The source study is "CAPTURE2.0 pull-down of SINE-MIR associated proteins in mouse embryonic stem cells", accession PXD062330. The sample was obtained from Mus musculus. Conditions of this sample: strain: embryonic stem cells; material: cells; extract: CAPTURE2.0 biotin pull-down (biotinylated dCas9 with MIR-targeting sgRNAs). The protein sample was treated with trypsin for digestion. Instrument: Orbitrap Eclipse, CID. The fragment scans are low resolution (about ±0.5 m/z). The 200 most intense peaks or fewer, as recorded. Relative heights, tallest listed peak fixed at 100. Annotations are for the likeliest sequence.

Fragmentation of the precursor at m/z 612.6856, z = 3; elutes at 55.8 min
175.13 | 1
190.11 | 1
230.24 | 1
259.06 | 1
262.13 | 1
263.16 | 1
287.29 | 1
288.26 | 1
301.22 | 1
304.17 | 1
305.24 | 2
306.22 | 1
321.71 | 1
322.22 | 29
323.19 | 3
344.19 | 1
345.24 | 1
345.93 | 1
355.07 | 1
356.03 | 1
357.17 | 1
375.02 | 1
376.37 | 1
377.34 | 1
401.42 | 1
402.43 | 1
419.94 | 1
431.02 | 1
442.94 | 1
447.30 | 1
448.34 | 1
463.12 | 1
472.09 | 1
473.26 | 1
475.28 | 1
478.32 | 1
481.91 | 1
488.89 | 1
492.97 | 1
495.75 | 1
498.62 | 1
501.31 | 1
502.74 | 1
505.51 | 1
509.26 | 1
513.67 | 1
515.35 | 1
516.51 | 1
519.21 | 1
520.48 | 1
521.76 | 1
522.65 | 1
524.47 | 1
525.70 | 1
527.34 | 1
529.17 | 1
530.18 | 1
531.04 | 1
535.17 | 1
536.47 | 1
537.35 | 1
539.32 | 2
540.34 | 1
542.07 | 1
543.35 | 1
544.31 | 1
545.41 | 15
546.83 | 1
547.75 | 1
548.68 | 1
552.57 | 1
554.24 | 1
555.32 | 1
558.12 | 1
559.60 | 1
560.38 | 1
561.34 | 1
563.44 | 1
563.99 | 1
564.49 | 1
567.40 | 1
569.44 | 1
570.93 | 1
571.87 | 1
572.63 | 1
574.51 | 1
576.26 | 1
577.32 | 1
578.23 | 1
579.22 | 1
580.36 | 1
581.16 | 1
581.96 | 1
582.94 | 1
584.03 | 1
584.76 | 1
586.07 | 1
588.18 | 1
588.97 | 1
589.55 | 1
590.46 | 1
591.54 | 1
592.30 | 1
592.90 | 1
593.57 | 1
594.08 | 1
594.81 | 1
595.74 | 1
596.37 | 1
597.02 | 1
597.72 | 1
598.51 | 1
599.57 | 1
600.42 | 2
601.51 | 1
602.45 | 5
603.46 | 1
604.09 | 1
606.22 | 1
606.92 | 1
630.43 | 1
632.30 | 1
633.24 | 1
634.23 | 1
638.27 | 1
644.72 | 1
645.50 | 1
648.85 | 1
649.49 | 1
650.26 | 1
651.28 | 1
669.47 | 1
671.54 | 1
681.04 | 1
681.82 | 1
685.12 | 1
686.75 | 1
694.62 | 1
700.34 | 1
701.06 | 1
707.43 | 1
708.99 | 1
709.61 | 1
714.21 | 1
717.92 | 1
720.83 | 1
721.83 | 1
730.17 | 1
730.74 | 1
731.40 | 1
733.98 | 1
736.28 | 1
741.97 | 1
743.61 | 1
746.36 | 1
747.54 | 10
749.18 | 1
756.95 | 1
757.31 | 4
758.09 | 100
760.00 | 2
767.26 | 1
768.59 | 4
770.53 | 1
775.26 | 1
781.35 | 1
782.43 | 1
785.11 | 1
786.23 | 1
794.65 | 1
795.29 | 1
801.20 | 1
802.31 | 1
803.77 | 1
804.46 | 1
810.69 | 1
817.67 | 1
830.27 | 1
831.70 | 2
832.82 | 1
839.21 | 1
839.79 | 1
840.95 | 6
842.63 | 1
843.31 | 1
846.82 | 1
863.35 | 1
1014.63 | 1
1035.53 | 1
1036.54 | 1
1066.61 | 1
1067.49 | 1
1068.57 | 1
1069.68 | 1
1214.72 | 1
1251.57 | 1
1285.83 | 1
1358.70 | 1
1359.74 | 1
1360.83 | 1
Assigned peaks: 758.09 b_10++, 322.22 y_2+, 545.41 y_7++, 747.54 b_5+, 602.45 b_7++, 768.59 y_11++
Proposed sequence: [+229.1629]-ATVMDVK[+229.1629]PVDFR
Certainty: fairly confident, 90%
PTMs: a TMT 6/10/11-plex tag on the N-terminus and a TMT 6/10/11-plex tag on K7
Formula: C77[13C]8H140N18[15N]2O22S
Monoisotopic mass: 1835.0381 Da
Share of listed intensity explained: 64%
Protein: Replication protein A 70 kDa DNA-binding subunit (Rpa1, Q8VEE4)
Location: 598-609
Species: Mus musculus